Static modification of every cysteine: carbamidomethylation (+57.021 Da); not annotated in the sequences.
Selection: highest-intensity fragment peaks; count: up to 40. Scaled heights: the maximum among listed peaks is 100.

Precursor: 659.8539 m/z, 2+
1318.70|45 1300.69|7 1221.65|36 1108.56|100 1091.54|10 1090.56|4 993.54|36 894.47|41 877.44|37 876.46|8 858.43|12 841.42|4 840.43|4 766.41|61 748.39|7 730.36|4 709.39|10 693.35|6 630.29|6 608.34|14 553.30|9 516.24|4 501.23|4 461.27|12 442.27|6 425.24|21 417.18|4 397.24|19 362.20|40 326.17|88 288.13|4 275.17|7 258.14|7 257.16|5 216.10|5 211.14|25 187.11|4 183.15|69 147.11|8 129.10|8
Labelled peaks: 147.11 = y1 +K, 275.17 = y2 +Q, 362.20 = y3 +S, 461.27 = y4 +V, 608.34 = y5 +F, 709.39 = y6 +T, 766.41 = y7 +G, 894.47 = y8 +Q, 993.54 = y9 +V, 1108.56 = y10 +D, 1221.65 = y11 +L, 211.14 = b2 +PL, 326.17 = b3 +D, 425.24 = b4 +V, 553.30 = b5 +Q, 858.43 = b8 +GTF, 129.10 = y1-H2O, 257.16 = y2-H2O, 258.14 = y2-NH3, 876.46 = y8-H2O, 877.44 = y8-NH3, 1090.56 = y10-H2O, 1091.54 = y10-NH3, 693.35 = b7-H2O, 840.43 = b8-H2O, 183.15 = a2, 397.24 = a4, 1318.70 = prec, 187.11 = internal VS, 216.10 = internal SQ
Top hit: PLDVQGTFVSQK
Probability correct: 0.99
Explained intensity: 94%
Bond coverage: 11 of 11
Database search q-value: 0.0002
Protein match: Nucleoporin Nup43 (LOC113496447, A0A7E5VT44)
Position in protein: 2-13
Protein's organism: Trichoplusia ni
Order taken from the database: none

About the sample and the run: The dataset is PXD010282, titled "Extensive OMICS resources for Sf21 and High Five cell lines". Species listed for the study: Spodoptera frugiperda and Trichoplusia ni. Sample conditions: strain: High Five; material: cells; extract: tryptic peptides, high pH reversed-phase prefractionated; method: MaxQuant Andromeda peak list, HCD FTMS. Proteins were digested with trypsin. Fragment peaks have been charge-reduced to 1+ wherever their charge could be determined.